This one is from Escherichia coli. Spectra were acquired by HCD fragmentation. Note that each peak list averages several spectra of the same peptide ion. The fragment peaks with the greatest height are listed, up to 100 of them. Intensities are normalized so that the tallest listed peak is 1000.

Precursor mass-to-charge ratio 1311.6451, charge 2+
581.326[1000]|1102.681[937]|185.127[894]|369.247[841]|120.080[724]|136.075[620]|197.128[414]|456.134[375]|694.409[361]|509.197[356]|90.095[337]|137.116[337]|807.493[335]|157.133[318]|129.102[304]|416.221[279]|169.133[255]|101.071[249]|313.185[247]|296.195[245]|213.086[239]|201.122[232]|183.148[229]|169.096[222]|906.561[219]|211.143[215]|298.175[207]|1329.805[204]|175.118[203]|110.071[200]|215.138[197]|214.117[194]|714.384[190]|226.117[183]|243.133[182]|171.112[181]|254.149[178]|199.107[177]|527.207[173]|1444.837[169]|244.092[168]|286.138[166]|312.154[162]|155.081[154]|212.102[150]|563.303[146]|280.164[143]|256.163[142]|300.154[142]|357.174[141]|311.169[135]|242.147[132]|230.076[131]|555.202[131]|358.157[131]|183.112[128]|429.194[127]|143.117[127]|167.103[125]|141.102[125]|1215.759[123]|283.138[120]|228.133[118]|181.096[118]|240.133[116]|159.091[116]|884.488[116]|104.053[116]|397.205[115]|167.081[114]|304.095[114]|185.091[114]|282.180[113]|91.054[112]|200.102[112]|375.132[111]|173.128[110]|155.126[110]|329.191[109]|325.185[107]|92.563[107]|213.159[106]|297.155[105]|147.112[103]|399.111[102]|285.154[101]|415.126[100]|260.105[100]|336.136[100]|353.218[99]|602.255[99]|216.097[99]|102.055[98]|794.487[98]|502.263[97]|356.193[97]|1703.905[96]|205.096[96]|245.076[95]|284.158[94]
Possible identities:
  ALEDMGFYC[Carbamidomethyl]VDN[Deamidated]LPVVLLPDLAR[Deamidated]: 60%
Interpreted peaks: 185.127 is b2, 429.194 is b4, 157.133 is a2, 102.055 is Imm-E, 104.053 is Imm-M, 120.080 is Imm-F, 136.075 is Imm-Y